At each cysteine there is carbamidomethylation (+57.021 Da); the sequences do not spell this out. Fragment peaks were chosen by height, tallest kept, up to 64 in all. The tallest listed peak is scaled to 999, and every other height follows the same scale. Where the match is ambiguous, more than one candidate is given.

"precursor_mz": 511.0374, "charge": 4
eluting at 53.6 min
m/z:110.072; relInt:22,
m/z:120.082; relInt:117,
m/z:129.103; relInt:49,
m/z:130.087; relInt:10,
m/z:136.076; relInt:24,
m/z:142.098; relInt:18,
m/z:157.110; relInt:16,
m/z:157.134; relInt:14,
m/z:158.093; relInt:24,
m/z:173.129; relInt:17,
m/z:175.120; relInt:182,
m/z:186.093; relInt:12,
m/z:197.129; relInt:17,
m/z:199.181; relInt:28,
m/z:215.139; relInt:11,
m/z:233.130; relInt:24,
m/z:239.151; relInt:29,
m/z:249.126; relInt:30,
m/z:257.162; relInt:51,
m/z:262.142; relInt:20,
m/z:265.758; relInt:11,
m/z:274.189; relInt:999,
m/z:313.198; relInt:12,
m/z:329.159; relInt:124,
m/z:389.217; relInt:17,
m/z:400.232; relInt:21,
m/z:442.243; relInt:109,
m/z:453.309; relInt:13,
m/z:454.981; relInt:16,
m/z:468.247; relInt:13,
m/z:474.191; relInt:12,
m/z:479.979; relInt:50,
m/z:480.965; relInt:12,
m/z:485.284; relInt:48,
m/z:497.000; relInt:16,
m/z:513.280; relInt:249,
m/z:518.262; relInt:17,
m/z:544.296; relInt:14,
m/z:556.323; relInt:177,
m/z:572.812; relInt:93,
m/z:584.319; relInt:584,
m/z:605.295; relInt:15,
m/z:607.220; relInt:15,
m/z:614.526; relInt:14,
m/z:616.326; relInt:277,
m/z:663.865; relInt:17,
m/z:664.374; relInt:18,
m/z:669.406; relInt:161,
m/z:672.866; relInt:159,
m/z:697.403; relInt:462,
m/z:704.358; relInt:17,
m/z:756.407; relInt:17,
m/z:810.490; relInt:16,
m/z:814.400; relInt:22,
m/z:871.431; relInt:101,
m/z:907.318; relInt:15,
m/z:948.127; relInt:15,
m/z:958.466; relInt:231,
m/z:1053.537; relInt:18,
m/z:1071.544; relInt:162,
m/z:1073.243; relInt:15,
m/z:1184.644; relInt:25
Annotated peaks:
175.120	y1
274.189	y2
389.217	y3
518.262	y4
605.295	y5
704.358	y6
544.296	y9^2
572.812	y10^2
616.326	y11^2
672.866	y12^2
329.159	b3
442.243	b4
513.280	b5
584.319	b6
697.403	b7
810.490	b8
157.110	y1-H2O
158.093	y1-NH3
257.162	y2-NH3
663.865	y12-H2O^2
485.284	a5
556.323	a6
669.406	a7
313.198	int GVR
400.232	int SGVR
Leading candidate: RGDLAALLSGVRQVSEDVR
Confidence: 99%
Next best: none found
Error: +6.3 ppm | Intensity explained: 75% | Bond coverage: 14 of 18 | From protein: Tyrosine 3-monooxygenase (TH, P07101)

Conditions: This one is from Homo sapiens. Proteins were cut into peptides with trypsin. Spectra were acquired by HCD fragmentation.